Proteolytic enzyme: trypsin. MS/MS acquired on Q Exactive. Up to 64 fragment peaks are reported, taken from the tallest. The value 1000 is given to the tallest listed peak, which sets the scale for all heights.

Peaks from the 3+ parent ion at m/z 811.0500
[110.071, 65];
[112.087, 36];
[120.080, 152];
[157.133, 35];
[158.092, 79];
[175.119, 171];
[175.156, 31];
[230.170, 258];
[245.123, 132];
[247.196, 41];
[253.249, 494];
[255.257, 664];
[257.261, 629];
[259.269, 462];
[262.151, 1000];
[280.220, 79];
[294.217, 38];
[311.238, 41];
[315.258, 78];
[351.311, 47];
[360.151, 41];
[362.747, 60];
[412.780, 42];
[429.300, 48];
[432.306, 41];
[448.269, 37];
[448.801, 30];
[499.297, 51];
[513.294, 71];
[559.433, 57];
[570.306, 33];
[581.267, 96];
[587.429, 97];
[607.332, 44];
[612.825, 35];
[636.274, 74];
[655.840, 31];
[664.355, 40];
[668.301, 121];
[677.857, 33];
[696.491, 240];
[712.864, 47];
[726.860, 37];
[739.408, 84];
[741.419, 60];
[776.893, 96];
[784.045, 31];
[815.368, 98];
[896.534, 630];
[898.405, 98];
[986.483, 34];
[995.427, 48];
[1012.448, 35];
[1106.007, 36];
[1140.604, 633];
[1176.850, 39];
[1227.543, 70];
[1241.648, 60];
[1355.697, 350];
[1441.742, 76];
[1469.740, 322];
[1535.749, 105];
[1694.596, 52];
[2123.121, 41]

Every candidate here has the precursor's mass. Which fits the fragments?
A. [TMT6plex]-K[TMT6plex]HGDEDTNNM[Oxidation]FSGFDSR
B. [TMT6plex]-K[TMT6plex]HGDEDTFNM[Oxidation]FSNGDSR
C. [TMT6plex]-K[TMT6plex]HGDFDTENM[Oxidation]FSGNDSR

The answer is A. Matched b and y ions by option: 14 for A, 9 for B and 6 for C.

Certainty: 99%
Annotation: 110.071 (H immonium), 112.087 (R-NH3 immonium), 120.080 (F immonium), 158.092 (y1-NH3), 175.119 (y1), 230.170 (cleaved tag), 245.123 (y2-NH3), 262.151 (y2), 294.217 (b1++), 360.151 (y3-NH3), 362.747 (b2++), 513.294 (b5++), 559.433 (a1), 581.267 (y5), 587.429 (b1), 668.301 (y6), 696.491 (a2), 726.860 (b9-NH3++), 815.368 (y7), 896.534 (b4), 898.405 (y8-CH4SO), 1012.448 (y9-CH4SO), 1140.604 (b6), 1227.543 (y11-CH4SO), 1241.648 (b7), 1355.697 (b8), 1441.742 (a9), 1469.740 (b9)